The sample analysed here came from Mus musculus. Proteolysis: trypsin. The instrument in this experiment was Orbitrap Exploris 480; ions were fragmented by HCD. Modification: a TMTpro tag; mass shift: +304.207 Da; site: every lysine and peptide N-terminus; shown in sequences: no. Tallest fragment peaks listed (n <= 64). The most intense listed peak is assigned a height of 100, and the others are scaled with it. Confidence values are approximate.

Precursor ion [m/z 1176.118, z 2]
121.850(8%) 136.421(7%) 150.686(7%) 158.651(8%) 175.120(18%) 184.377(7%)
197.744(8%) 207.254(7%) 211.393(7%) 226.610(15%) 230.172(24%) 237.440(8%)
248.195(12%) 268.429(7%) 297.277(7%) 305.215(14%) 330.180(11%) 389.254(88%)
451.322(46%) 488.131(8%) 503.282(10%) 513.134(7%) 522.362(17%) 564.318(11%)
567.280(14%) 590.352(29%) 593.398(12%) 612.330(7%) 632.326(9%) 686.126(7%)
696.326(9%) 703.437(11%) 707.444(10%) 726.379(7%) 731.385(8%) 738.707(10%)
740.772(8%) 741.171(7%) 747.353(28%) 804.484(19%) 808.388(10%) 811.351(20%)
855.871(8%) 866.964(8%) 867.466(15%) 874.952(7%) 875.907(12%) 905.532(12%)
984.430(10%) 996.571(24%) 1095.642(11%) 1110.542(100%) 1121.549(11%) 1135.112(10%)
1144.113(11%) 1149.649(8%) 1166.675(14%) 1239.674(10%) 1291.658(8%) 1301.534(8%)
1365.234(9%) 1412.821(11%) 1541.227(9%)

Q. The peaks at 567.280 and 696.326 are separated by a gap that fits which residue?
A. Subtraction gives 129.046, which matches the residue mass of glutamate (E) (129.043).

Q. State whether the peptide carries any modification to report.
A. Yes. What should be reported: oxidation on M1.

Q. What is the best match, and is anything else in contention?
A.
1. M[+15.9949]DENEFVAVTSTNAAK, 95%

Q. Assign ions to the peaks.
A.
451.32	y1
522.36	y2
593.40	y3
707.44	y4
996.57	y7
1095.64	y8
1166.68	y9
1412.82	y11
567.28	b2
696.33	b3
1149.65	y9-NH3
503.28	b2-CH4SO
632.33	b3-CH4SO
1121.55	b7-CH4SO
1291.66	b9-CH4SO
1144.11	precursor-CH4SO²⁺
305.22	cleaved tag

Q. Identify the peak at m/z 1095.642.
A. At m/z 1095.642: y8, corresponding to the last 8 residues (VTSTNAAK), charge 1+.

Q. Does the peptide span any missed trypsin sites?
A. Zero.

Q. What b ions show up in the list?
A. b2 and b3.

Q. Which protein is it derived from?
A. Dihydropyrimidinase-related protein 4 (Dpysl4, O35098), residues 375 to 390.